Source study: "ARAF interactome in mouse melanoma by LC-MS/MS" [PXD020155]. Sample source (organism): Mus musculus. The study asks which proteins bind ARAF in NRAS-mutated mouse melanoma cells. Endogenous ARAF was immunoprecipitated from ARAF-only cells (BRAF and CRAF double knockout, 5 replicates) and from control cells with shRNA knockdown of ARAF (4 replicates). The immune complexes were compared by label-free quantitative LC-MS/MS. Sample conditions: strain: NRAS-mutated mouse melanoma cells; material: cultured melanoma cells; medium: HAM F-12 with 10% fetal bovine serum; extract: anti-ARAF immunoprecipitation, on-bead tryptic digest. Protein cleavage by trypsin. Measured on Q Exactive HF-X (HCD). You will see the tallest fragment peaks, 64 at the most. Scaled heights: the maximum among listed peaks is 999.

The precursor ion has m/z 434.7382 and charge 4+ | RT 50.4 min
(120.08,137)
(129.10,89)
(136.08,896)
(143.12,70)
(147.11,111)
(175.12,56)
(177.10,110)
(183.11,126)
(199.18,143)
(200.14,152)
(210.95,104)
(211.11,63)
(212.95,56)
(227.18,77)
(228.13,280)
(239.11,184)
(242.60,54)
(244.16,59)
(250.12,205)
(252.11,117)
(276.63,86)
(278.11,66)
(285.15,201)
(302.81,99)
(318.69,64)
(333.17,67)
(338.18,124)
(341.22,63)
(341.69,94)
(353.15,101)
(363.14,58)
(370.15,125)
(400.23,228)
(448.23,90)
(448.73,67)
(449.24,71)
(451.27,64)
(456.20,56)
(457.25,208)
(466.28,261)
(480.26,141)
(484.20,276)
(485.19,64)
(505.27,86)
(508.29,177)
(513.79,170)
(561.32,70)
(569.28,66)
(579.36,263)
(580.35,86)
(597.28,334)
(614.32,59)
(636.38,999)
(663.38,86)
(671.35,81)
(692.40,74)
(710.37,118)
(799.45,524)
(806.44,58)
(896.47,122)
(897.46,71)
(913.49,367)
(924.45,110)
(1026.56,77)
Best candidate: MTHNLLLNYGLYRK - 0.99
Mods: none
Molecular formula: C79H126N22O20S
Theoretical neutral mass: 1734.9239 Da
Share of listed intensity explained: 70%
Backbone bonds with an ion: 10 of 13
Neutral mass: 1734.924 Da
Peak assignments: [(147.11, "y1"), (466.28, "y3"), (579.36, "y4"), (636.38, "y5"), (318.69, "y5++"), (799.45, "y6"), (400.23, "y6++"), (913.49, "y7"), (457.25, "y7++"), (513.79, "y8++"), (370.15, "b3"), (484.20, "b4"), (242.60, "b4++"), (597.28, "b5"), (710.37, "b6"), (129.10, "y1-H2O"), (449.24, "y3-NH3"), (896.47, "y7-NH3"), (448.73, "y7-NH3++"), (505.27, "y8-NH3++"), (456.20, "a4"), (199.18, "LL-CO internal"), (200.14, "NL-CO internal"), (227.18, "LL internal"), (228.13, "NL internal"), (239.11, "TH internal"), (250.12, "NY-CO internal"), (252.11, "HN internal"), (278.11, "NY internal"), (341.22, "NLL internal"), (353.15, "THN internal"), (136.08, "imm(Y)")]